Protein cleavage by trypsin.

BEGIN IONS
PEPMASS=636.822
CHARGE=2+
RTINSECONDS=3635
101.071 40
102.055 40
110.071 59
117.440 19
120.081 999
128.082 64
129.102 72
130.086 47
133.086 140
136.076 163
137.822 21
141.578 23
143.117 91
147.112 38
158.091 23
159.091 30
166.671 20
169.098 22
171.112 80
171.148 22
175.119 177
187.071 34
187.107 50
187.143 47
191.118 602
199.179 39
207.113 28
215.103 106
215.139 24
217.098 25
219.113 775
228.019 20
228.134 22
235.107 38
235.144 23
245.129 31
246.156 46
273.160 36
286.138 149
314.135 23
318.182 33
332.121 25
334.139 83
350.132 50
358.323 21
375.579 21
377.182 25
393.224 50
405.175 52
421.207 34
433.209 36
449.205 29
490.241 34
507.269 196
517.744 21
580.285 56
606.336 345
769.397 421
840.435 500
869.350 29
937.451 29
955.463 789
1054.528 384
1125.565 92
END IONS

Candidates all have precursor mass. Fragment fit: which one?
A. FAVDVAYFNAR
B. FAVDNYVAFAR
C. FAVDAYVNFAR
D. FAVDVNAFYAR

C

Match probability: 0.99
Fragment matches: 120.081: immonium F, 955.463: y8, 219.113: b2, 191.118: a2, 840.435: y7, 769.397: y6, 1054.528: y9, 606.336: y5, 507.269: y4, 175.119: y1, 136.076: immonium Y, 286.138: int(AVD), 215.103: int(VD), 1125.565: y10, 143.117: int(AV-CO), 171.112: int(AV), 187.107: int(VD-CO), 350.132: int(DAY), 393.224: y3, 246.156: y2, 235.107: int(AY), 433.209: b4, 490.241: y4-NH3, 187.071: int(DA), 318.182: b3, 937.451: y8-H2O, 449.205: int(VDAY), 207.113: int(AY-CO), 377.182: int(YVN), 158.091: y1-NH3